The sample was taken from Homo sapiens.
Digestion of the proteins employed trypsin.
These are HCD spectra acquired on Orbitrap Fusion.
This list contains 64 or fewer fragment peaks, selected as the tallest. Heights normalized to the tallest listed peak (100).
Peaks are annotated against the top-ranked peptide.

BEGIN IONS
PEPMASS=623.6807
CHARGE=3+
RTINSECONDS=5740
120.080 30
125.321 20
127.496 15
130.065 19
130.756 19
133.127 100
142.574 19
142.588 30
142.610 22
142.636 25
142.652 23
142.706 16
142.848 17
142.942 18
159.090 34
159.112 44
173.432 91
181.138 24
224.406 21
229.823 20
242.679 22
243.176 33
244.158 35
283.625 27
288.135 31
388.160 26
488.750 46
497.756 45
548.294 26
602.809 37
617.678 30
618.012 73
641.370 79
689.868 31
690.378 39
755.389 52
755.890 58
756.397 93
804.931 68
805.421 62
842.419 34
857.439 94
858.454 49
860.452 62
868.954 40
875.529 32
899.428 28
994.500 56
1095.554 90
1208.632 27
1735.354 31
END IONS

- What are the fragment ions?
  181.138: y1
243.176: b2-H2O
244.158: b2-NH3
288.135: internal VMG
488.750: y8-H2O^2
497.756: y8^2
617.678: p-H2O^3
618.012: p-NH3^3
641.370: y5
689.868: y12^2
755.389: y13^2
755.890: y13^2 iso1
756.397: y6
804.931: y14^2
857.439: y7
860.452: y15-NH3^2
868.954: y15^2
875.529: b8
994.500: y8
1095.554: y9
1208.632: y10

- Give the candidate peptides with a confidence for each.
  K[Label:2H(4)]QVMGLITHTDSPYIR[Label:13C(6)] (0.99)